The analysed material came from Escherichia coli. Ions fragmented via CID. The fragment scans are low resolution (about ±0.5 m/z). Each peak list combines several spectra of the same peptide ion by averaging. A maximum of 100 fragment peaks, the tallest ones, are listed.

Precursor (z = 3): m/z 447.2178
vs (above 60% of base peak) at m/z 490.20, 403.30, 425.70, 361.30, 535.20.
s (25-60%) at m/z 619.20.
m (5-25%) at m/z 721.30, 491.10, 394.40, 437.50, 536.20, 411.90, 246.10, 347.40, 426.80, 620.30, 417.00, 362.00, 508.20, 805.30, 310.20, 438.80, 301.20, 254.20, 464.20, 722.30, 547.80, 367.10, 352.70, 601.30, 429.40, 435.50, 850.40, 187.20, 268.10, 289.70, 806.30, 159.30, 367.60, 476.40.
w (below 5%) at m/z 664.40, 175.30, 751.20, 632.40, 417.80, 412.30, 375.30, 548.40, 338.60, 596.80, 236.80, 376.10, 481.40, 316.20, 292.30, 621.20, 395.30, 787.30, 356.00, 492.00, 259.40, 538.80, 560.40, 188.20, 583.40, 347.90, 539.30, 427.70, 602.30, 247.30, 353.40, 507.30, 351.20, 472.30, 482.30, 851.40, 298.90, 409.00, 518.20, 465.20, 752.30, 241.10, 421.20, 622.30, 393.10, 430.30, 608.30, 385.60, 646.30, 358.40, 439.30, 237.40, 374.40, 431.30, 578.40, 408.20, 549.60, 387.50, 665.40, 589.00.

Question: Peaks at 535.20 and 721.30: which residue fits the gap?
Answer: For a gap of 186.10, the match is tryptophan (W), with residue mass 186.08.

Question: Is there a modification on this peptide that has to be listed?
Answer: None.

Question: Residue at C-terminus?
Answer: The residue is arginine (R).

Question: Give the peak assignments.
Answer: y(4) = 490.20, y(6) 2+ = 403.30, b(7) 2+ = 425.70, b(6) 2+ = 361.30, b(5) = 535.20, y(5) = 619.20, b(6) = 721.30, y(4) M+1 = 491.10, b(5) M+1 = 536.20, y(2) = 246.10, y(5) M+1 = 620.30, y(6) = 805.30, y(5) 2+ = 310.20, y(7) 2+ = 438.80, y(5)-H2O 2+ = 301.20, b(4) = 464.20, b(6) M+1 = 722.30, b(9) 2+ = 547.80, b(7) = 850.40, b(5) 2+ = 268.10, y(6) M+1 = 806.30, b(3) = 351.20, b(7) M+1 = 851.40, b(4) M+1 = 465.20

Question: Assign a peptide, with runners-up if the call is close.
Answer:
* VHNLAWEEDAR	0.99

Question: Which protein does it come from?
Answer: Putative acyl-CoA dehydrogenase AidB (aidB, P33224), residues 100 to 110.

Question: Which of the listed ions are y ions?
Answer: y2, y4, y5, y6 and y7.

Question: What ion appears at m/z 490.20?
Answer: Assignment for m/z 490.20: y(4), i.e. the last 4 residues (EDAR), charge 1+.